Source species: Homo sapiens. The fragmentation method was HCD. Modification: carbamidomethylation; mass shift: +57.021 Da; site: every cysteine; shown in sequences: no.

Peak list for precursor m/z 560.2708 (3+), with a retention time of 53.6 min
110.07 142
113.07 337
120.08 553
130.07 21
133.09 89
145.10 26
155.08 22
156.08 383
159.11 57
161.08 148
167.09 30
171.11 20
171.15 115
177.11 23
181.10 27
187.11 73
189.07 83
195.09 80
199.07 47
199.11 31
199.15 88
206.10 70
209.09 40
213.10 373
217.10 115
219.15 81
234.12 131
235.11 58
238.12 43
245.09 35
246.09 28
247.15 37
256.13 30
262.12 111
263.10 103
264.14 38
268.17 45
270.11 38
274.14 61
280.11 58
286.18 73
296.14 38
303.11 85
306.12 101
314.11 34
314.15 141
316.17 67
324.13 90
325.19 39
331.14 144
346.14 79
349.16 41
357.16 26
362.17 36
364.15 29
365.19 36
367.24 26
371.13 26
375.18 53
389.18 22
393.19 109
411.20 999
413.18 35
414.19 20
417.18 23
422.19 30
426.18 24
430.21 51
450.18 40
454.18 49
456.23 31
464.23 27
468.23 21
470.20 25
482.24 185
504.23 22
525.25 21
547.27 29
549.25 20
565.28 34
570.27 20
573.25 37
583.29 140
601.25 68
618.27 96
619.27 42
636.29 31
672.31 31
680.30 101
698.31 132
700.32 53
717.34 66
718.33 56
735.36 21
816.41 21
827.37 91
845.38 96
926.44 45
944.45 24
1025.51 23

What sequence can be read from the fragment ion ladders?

The uncharged mass of the precursor at m/z 560.2708 (3+) is 1677.791 Da.

y series, reading in from the C-terminus, initial value water plus a proton (19.018):
y1 156.08: +137.06 = H
y2 213.10: +57.02 = G
y3 314.15: +101.05 = T
y4 411.20: +97.05 = P
y5 482.24: +71.04 = A
y6 583.29: +101.05 = T
y7 698.31: +115.02 = D
y8 845.38: +147.07 = F
y9 944.45: +99.07 = V
Difference between MH+ and the last y ion: 734.35 = an open gap

Take a proton (1.007) as the start and read the b series from the N-terminus:
b2 189.07: +188.06 = a mass that would fit G + M, or S + T
b3 303.11: +114.04 = N
b4 450.18: +147.07 = F
b6 636.29: +186.11 = a mass that would fit S + V
b7 735.36: +99.07 = V

Partial sequence: [188.06]NF[186.11]VVFDTAPTGH.

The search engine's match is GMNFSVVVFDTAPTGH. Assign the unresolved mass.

188.06: GM, 188.062 by calculation
186.11: SV, 186.100 by calculation
Total: 1677.782 Da calculated, 1677.791 Da from the precursor.

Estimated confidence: firm, 99%
Explained peaks: 156.08: y1, 213.10: y2, 314.15: y3, 411.20: y4, 206.10: y4²⁺, 482.24: y5, 583.29: y6, 698.31: y7, 845.38: y8, 944.45: y9, 189.07: b2, 303.11: b3, 450.18: b4, 636.29: b6, 735.36: b7, 195.09: y2-H2O, 296.14: y3-H2O, 393.19: y4-H2O, 464.23: y5-H2O, 565.28: y6-H2O, 680.30: y7-H2O, 827.37: y8-H2O, 414.19: y8-H2O²⁺, 926.44: y9-H2O, 1025.51: y10-H2O, 618.27: b6-H2O, 717.34: b7-H2O, 718.33: b7-NH3, 816.41: b8-H2O, 161.08: a2, 422.19: a4, 159.11: int SV-CO, 171.11: int PT-CO, 171.15: int VV-CO, 181.10: int PT-H2O, 187.11: int SV, 199.11: int PT, 199.15: int VV, 217.10: int FS-H2O, 219.15: int VF-CO, 234.12: int NF-CO, 235.11: int FS, 238.12: int PTG-H2O, 246.09: int MN, 247.15: int VF, 256.13: int PTG, 262.12: int NF, 263.10: int FD, 268.17: int SVV-H2O, 286.18: int SVV, 346.14: int FDT-H2O, 362.17: int VFD, 364.15: int FDT, 110.07: immonium H, 120.08: immonium F